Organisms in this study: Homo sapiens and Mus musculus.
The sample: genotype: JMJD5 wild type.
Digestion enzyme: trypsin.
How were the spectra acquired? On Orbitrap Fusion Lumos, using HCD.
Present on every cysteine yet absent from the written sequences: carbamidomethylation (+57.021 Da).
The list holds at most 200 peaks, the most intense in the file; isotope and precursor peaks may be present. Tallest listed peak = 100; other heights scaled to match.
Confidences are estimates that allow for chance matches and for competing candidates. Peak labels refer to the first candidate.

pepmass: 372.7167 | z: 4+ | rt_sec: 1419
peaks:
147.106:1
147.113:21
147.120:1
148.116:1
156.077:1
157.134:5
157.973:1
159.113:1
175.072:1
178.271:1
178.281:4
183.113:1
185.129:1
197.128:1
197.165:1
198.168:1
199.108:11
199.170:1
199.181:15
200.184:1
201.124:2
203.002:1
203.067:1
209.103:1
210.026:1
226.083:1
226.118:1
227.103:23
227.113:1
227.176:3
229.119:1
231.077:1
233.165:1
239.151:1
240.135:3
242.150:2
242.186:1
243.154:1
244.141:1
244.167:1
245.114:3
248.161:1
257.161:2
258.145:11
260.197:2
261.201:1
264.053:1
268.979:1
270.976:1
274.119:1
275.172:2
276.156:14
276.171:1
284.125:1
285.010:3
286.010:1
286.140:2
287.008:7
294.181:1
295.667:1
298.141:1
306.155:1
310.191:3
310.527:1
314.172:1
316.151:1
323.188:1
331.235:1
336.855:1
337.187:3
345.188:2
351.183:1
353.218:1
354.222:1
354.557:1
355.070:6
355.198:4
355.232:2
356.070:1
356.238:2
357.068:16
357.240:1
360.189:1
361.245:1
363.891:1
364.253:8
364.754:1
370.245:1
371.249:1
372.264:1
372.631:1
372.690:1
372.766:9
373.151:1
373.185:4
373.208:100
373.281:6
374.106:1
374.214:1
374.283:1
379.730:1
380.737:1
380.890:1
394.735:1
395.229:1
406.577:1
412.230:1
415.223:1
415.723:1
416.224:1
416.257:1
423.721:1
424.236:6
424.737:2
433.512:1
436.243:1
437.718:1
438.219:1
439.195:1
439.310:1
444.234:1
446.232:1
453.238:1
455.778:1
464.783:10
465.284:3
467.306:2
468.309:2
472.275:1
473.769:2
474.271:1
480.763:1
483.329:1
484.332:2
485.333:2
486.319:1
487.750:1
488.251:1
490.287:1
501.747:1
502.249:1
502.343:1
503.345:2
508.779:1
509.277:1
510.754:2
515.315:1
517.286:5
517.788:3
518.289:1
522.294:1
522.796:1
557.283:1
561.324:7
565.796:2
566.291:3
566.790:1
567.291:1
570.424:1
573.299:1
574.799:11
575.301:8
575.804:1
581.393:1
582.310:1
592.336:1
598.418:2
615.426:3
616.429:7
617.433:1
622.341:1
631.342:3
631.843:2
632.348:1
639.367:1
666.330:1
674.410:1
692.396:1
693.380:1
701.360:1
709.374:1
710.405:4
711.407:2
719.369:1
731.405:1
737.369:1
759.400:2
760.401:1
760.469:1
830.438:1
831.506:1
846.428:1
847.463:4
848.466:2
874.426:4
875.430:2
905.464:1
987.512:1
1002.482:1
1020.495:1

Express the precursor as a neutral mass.
1486.838 Da; that is (m/z − 1.00728) times 4.

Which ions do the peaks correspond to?
  147.113 y1
  275.172 y2
  412.230 y3
  639.367 y5
  710.405 y6
  847.463 y7
  424.236 y7^2
  473.769 y8^2
  517.286 y9^2
  574.799 y10^2
  631.342 y11^2
  227.176 b2
  257.161 y2-18
  258.145 y2-17
  622.341 y5-17
  693.380 y6-17
  830.438 y7-17
  415.723 y7-17^2
  565.796 y10-18^2
  566.291 y10-17^2
  199.181 a2
  298.141 int(IDS-18)
  316.151 int(IDS)
  436.243 int(HARA)
  439.195 int(DSVH)
  148.116 y1 M+1
  200.184 a2 M+1
  416.224 y7-17^2 M+1
  424.737 y7^2 M+1
  474.271 y8^2 M+1
  517.788 y9^2 M+1
  518.289 y9^2 M+2
  566.790 y10-17^2 M+1
  567.291 y10-17^2 M+2
  575.301 y10^2 M+1
  575.804 y10^2 M+2
  631.843 y11^2 M+1
  632.348 y11^2 M+2
  711.407 y6 M+1
  848.466 y7 M+1

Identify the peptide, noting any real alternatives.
{"LLIDSVHARAHQK": "almost certain"}

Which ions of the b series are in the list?
b2.

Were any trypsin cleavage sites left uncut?
Missed cleavage count: 1; located after R9.

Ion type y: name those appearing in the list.
y1, y2, y3, y5, y6, y7, y8, y9, y10 and y11.